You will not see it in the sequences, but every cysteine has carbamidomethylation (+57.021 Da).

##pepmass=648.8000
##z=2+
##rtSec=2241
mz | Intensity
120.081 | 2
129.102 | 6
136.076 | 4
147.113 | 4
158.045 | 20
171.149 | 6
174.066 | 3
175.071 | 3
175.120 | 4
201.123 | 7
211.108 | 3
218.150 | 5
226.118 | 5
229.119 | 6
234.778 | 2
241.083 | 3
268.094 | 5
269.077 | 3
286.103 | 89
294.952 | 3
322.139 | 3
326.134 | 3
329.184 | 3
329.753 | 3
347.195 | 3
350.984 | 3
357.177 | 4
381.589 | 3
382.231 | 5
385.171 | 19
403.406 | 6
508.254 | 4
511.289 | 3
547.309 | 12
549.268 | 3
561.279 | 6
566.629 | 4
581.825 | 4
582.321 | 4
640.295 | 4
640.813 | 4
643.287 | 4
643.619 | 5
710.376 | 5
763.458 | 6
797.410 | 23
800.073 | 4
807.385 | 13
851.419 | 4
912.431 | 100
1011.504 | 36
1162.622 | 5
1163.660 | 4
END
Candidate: (ac)-DQVDSYSLEAK [99%]
Chemical formula: C55H85N13O23
Monoisotopic mass: 1295.5881 Da
Explained intensity: 71%
Bond coverage: 9 of 10
Organism: Homo sapiens
Peak annotations:
mz,ion
129.102,y1-H2O
136.076,immonium Y
147.113,y1
158.045,b1
201.123,y2-NH3
218.150,y2
268.094,b2-H2O
269.077,b2-NH3
286.103,b2
329.184,y3-H2O
347.195,y3
357.177,a3
385.171,b3
547.309,y5
561.279,y10-H2O^2
710.376,y6
797.410,y7
912.431,y8
1011.504,y9

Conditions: The sample was obtained from Homo sapiens. The peptides result from digestion with trypsin. How were the ions fragmented? By HCD.